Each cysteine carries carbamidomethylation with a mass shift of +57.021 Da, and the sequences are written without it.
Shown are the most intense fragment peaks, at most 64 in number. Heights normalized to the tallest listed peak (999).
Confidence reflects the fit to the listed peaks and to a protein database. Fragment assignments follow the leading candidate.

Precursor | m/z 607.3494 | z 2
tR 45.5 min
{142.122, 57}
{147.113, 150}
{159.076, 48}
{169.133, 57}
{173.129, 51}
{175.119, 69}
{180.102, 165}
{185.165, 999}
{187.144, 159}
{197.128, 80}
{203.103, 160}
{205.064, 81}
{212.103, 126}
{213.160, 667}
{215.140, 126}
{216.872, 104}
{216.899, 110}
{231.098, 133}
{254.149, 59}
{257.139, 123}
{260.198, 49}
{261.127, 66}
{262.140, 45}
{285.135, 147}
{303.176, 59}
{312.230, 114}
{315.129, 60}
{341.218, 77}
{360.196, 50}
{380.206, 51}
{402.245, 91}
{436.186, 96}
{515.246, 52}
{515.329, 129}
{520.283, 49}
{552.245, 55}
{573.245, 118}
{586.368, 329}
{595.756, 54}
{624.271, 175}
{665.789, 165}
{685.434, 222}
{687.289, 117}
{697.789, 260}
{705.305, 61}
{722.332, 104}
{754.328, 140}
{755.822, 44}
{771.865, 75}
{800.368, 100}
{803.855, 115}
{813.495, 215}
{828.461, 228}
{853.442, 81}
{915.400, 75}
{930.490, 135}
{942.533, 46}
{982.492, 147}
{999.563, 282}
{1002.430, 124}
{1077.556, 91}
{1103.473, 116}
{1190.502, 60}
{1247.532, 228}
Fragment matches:
175.119	y1
303.176	y2
402.245	y3
515.329	y4
586.368	y5
685.434	y6
813.495	y7
942.533	y8
999.563	y9
215.140	b2
197.128	b2-H2O
254.149	b3-H2O
187.144	a2
315.129	internal GEQ
341.218	internal LVQ
Ranking:
* LTGEQVALVQR (high)
Molecular formula: C52H92N16O17 | Matched intensity: 23% | Protein's organism: Bos taurus | Neutral mass: 1212.684 Da | Order taken from the database: L1-T2
Probable second peptide in the scan: VIVLM[+15.9949]GSTSDLNHCEK, charge 3, m/z 606.96; its peaks: y1 147.113, b2 213.160, b3 312.230, y3 436.186, y4 573.245, y5 687.289, y6 800.368, y7 915.400, y8 1002.430, y9 1103.473, y10 1190.502, y11 1247.532

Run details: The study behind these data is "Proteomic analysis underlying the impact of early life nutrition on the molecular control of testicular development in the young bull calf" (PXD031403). The sample was obtained from Bos taurus. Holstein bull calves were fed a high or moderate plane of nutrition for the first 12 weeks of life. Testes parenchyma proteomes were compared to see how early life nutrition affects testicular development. Sample conditions: material: testes parenchyma. Protease for the digest: trypsin. Instrument: Q Exactive (fragmentation by HCD).